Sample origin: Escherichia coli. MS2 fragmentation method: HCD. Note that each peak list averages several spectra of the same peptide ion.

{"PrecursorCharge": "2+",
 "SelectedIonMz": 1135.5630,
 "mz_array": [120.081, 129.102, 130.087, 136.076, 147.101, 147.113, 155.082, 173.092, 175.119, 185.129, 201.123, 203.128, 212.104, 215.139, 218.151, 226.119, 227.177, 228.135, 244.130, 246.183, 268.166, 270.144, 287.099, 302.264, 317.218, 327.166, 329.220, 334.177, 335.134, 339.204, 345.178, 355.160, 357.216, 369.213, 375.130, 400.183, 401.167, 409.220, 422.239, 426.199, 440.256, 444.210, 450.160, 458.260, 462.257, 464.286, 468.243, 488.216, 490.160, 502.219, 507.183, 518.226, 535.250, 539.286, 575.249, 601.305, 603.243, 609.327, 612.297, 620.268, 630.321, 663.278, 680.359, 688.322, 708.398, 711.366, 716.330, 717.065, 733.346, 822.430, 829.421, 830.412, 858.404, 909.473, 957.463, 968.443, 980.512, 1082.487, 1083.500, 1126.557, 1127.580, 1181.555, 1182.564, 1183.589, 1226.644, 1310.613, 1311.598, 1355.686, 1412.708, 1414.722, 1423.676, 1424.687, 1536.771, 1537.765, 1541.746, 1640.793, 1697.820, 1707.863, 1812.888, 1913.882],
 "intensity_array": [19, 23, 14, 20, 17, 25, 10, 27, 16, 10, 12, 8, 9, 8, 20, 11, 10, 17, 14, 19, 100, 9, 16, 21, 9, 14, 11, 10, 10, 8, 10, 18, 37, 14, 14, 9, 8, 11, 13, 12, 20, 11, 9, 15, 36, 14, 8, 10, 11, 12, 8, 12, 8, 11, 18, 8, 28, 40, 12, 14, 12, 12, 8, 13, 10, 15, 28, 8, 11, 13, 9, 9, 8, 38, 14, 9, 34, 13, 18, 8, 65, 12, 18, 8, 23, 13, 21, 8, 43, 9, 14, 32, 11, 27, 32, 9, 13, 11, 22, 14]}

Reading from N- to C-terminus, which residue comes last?
K, lysine.

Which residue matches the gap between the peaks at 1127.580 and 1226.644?
Gap of 99.064 observed, consistent with residue mass 99.068 for valine (V).

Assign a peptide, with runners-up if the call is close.
  ATLATN[Deamidated]GVEGEVFASNVFSEVK (confidence 99%)

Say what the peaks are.
120.081 → imm. F
129.102 → y1-H2O
130.087 → y1-NH3
147.113 → y1
155.082 → b2-H2O
173.092 → b2
185.129 → int(LA)
215.139 → int(TL)
246.183 → y2
268.166 → b3-H2O
329.220 → a4
334.177 → int(VFS)
339.204 → b4-H2O
357.216 → b4
401.167 → int(N[Deamidated]GVE)
440.256 → b5-H2O
458.260 → b5
462.257 → y4
609.327 → y5
612.297 → b7-H2O
630.321 → b7
708.398 → y6
711.366 → b8-H2O
822.430 → y7
858.404 → b9
909.473 → y8
957.463 → y18^2
980.512 → y9
1126.557 → p-H2O^2
1127.580 → y10
1226.644 → y11
1355.686 → y12
1412.708 → y13
1541.746 → y14
1640.793 → y15
1697.820 → y16
1812.888 → y17
1913.882 → y18

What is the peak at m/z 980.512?
mz=980.512; ion=y9; description=the last 9 residues (ASNVFSEVK), charge 1+

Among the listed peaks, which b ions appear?
b2, b4, b5, b7 and b9.

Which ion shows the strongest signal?
Ion b3-H2O is the peak at m/z 268.166: the first 3 residues (ATL), charge 1+ after loss of water.